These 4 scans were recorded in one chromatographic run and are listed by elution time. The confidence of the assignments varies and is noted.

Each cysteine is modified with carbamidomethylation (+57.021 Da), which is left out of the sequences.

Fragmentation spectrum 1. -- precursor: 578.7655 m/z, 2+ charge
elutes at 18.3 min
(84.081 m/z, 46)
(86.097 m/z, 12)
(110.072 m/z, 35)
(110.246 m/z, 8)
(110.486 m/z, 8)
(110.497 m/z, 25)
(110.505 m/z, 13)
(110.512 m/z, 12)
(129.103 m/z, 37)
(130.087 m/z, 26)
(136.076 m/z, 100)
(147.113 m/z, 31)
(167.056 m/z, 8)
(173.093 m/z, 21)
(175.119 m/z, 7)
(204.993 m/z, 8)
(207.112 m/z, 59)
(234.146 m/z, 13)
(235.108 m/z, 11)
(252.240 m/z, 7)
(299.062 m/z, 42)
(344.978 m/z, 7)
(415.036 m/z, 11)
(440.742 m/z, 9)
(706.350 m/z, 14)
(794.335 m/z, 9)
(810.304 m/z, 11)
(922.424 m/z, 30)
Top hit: unassigned
Precursor neutral mass: 1155.516 Da

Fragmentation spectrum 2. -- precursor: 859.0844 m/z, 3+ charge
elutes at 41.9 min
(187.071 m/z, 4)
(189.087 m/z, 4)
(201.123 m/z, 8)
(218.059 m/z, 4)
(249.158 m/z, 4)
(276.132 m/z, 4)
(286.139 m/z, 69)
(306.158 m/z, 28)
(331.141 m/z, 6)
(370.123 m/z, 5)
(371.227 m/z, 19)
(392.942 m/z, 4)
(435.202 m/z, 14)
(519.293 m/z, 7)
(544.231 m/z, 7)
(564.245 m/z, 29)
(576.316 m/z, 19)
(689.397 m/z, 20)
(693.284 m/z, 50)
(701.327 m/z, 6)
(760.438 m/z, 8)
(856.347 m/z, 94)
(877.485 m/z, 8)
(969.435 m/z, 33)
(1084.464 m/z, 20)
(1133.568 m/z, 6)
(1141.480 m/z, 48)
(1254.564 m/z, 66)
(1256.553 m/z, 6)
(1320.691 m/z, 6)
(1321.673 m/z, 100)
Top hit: unassigned
Precursor neutral mass: 2574.231 Da

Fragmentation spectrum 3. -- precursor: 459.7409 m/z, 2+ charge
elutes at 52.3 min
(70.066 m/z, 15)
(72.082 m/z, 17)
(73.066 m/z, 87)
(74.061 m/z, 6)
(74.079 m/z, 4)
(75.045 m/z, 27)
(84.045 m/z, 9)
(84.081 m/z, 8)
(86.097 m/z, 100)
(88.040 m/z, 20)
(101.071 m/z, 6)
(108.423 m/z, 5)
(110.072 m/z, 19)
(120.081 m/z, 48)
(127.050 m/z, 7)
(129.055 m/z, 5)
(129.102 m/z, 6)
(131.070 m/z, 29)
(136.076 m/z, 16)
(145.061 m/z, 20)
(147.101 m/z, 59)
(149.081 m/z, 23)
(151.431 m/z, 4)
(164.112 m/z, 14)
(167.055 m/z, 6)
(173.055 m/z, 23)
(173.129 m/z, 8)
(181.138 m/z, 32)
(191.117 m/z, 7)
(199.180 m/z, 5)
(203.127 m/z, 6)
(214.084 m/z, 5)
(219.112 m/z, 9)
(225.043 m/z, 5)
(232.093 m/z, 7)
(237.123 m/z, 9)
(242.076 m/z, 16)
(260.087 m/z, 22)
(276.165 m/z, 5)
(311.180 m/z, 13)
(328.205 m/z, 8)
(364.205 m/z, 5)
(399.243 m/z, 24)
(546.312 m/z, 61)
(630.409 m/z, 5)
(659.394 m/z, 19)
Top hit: no peptide assigned
Precursor neutral mass: 917.467 Da

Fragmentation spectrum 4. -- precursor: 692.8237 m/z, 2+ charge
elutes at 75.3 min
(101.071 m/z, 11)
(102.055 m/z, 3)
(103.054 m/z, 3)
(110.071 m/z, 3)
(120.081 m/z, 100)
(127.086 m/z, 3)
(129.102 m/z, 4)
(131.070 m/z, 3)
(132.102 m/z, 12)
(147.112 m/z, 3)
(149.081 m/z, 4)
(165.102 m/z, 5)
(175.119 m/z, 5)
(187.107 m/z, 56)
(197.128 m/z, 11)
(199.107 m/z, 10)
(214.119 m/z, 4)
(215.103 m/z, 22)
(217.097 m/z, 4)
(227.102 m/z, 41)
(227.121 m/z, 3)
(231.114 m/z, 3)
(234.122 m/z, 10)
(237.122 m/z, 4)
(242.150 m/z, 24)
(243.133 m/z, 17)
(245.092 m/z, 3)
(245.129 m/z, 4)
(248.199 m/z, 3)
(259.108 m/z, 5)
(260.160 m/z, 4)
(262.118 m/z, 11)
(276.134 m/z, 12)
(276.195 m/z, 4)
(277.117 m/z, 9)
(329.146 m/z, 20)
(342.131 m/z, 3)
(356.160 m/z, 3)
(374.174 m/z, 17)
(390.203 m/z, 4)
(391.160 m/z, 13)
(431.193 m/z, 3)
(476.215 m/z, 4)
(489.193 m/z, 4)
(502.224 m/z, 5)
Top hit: DVNFEFPEFQL
Assignment confidence: 65%
Runners-up: n/a
Precursor neutral mass: 1383.633 Da
Peak assignments: 101.071 Imm-Q, 102.055 Imm-E, 120.081 Imm-F, 132.102 y1, 187.107 a2, 199.107 internal PE-CO, 214.119 internal VN, 215.103 b2, 227.102 internal PE, 234.122 internal NF-CO, 242.150 y2-H2O, 243.133 y2-NH3, 245.129 internal FP, 259.108 internal FE-H2O, 260.160 y2, 262.118 internal NF, 276.134 internal FQ, 277.117 internal FE, 329.146 b3, 356.160 internal EFP-H2O, 374.174 internal EFP, 390.203 y3-NH3, 391.160 internal NFE, 476.215 b4

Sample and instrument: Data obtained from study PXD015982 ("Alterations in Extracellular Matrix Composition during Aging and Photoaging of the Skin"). The sample analysed here came from Homo sapiens. The study examines how intrinsic aging and photoaging change the proteomic composition of the human dermal extracellular matrix. Skin from six donors in two groups (likely young and aged) was sampled at the hip, the inner arm (sun-protected) and the forearm (sun-exposed). Each sample was split into sequential cellular, soluble ECM and insoluble ECM fractions, which were analysed separately. Recorded for this sample: material: skin, forearm (sun-exposed); extract: cellular fraction (NaCl/CHAPS). The protease here was trypsin. The data come from LTQ Orbitrap Velos.